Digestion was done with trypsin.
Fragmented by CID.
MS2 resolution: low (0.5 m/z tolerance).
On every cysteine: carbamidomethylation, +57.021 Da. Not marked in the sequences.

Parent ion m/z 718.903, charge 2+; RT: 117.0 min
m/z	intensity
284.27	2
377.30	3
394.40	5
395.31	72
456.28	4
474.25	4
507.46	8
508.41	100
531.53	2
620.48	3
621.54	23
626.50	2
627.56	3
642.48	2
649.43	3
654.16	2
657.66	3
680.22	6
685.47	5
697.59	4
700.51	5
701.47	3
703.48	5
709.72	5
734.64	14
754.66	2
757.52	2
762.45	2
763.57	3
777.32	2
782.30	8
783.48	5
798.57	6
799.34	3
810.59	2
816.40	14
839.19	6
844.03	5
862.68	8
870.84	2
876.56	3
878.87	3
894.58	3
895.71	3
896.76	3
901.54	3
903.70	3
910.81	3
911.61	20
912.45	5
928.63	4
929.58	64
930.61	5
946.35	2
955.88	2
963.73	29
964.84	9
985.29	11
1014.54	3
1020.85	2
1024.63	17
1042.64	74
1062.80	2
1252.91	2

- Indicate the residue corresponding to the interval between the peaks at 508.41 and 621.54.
  The difference is 113.13, which corresponds to leucine or isoleucine (L/I), residue mass 113.08.

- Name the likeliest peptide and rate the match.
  {"GDDSVTQLILPIR(+10.01)": "very high"}

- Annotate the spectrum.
  377.30 y3-H2O | 395.31 y3 | 456.28 b5-H2O | 474.25 b5 | 508.41 y4 | 621.54 y5 | 685.47 b7-H2O | 703.48 b7 | 734.64 y6 | 816.40 b8 | 862.68 y7 | 901.54 a9 | 911.61 b9-H2O | 929.58 b9 | 930.61 b9 13C | 963.73 y8 | 964.84 y8 13C | 1024.63 b10-H2O | 1042.64 b10 | 1062.80 y9 | 1252.91 b12